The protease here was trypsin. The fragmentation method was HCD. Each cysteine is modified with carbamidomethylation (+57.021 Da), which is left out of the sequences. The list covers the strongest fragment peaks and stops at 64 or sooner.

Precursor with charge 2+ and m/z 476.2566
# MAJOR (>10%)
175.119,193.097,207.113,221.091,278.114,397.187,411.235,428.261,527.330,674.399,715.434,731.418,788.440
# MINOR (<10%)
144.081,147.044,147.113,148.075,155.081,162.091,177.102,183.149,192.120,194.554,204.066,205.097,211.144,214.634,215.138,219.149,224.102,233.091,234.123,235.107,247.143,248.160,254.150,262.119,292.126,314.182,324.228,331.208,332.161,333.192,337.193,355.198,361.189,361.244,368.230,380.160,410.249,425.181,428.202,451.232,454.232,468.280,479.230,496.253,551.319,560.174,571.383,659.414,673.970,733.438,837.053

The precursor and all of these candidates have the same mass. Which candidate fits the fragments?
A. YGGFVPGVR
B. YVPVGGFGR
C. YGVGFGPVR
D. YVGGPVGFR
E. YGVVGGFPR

Select A (YGGFVPGVR).

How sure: confident, 99%
Fragment assignments:
mz,ion
155.08,internal PG
175.12,y1
177.10,internal GF-CO
193.10,a2
205.10,internal GF
214.63,y4^2+
219.15,internal FV-CO
221.09,b2
247.14,internal FV
254.15,internal VPG
262.12,internal GGF
278.11,b3
314.18,y3-NH3
331.21,y3
361.19,internal GGFV
397.19,a4
410.25,y4-H2O
411.24,y4-NH3
425.18,b4
428.26,y4
527.33,y5
674.40,y6
731.42,y7
788.44,y8